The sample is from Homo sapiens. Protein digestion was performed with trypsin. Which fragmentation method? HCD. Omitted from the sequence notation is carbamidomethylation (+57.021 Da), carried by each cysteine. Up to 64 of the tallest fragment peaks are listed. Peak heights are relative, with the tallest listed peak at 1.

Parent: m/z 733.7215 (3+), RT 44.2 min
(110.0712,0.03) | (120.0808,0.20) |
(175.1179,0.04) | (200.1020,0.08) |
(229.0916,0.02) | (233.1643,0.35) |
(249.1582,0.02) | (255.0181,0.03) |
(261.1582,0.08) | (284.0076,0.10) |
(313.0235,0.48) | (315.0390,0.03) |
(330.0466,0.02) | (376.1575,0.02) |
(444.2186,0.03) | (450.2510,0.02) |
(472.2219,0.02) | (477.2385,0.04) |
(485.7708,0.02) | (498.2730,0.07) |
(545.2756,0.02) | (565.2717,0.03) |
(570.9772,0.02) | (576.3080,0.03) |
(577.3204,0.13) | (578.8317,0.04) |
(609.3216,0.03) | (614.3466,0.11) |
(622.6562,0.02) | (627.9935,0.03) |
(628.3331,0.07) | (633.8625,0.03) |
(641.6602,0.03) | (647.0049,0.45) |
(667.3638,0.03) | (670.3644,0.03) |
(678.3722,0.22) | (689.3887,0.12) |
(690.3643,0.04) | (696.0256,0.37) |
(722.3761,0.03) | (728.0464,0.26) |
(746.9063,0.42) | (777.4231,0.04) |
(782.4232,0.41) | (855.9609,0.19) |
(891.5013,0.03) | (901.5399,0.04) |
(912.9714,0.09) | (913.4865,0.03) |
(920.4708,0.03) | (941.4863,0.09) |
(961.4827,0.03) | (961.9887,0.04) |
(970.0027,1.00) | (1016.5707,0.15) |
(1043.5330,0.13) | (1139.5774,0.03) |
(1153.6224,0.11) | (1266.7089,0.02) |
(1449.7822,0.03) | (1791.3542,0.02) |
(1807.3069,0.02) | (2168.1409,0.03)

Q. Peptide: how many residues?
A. 21 amino acid residues.

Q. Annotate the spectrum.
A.
175.1179 y1 +R
545.2756 y5
485.7708 y9(2+)
578.8317 y11(2+) +SV
614.3466 y12(2+) +A
678.3722 y13(2+) +Q
746.9063 y14(2+) +H
782.4232 y15(2+) +A
855.9609 y16(2+) +F
912.9714 y17(2+) +N
941.4863 y18(2+) +G
627.9935 y18(3+)
970.0027 y19(2+) +G
647.0049 y19(3+)
1043.5330 y20(2+) +F
696.0256 y20(3+)
261.1582 b2 +LF
920.4708 b18(2+)
961.4827 y19-NH3(2+)
472.2219 b5-NH3
233.1643 a2
728.0464 precursor-NH3(3+)
200.1020 QA internal
229.0916 GGN internal
376.1575 FGGN internal
110.0712 imm. H
120.0808 imm. F
961.9887 y19-NH3(2+) 13C

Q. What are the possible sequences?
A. LFGGNFAHQASVARVVGQQGR
Certainty: confident, 99%